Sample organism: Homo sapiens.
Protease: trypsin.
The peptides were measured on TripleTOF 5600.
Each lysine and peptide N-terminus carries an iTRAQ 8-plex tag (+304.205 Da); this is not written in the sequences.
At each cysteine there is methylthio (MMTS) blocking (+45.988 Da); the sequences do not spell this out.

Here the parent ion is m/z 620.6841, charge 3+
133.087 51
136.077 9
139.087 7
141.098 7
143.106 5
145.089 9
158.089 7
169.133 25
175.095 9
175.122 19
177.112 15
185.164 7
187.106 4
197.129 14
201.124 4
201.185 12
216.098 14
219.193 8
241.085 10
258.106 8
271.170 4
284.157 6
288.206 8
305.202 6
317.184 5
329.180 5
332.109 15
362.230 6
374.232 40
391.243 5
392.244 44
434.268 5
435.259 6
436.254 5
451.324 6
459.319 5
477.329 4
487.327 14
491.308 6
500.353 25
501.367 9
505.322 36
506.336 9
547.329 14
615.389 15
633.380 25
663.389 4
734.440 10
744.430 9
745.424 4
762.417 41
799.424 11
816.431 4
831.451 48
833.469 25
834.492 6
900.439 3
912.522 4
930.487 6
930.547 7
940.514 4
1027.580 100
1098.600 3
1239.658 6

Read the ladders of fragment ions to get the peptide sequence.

Precursor at m/z 620.6841 and 3+, hence neutral mass 1859.030 Da.

The y series goes from the C-terminus, and its starting value is water plus a proton (19.018):
y1 175.122: +156.104 = R
y2 288.206: +113.084 = L/I
y4 500.353: +212.147 = a gap consistent with L/I + V
y5 615.389: +115.036 = D
y6 744.430: +129.041 = E
y7 831.451: +87.021 = S
y9 1027.580: +196.129 = a gap consistent with P + V
y10 1098.600: +71.020 = A
From the end of the y ladder to the whole peptide (MH+): 761.44 = residues left unassigned

Starting from a proton (1.007), the b series reads from the N-terminus:
b1 392.244: +391.237 = S with the terminal +304.21
b2 505.322: +113.078 = L/I
b3 633.380: +128.058 = Q
b4 762.417: +129.037 = E
b5 833.469: +71.052 = A

Sequence with mass gaps: SLQEA[gap 196.129]SED[gap 212.147]LR. L is written for L/I.

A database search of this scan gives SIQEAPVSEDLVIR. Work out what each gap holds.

196.129: PV, 196.121 by calculation
212.147: LV, 212.152 by calculation
Peptide mass: 1859.031 Da (calculated).

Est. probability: 0.99
Annotated peaks: internal PV-CO = 169.13, y1 = 175.12, internal VS = 187.11, internal PV = 197.13, internal QE = 258.11, y2 = 288.21, internal SED = 332.11, b1 = 392.24, a2 = 477.33, b2-H2O = 487.33, y4 = 500.35, b2 = 505.32, y5 = 615.39, b3 = 633.38, a4 = 734.44, y6 = 744.43, b4 = 762.42, b5-NH3 = 816.43, y7 = 831.45, b5 = 833.47, b6-H2O = 912.52, y9 = 1027.58, y10 = 1098.60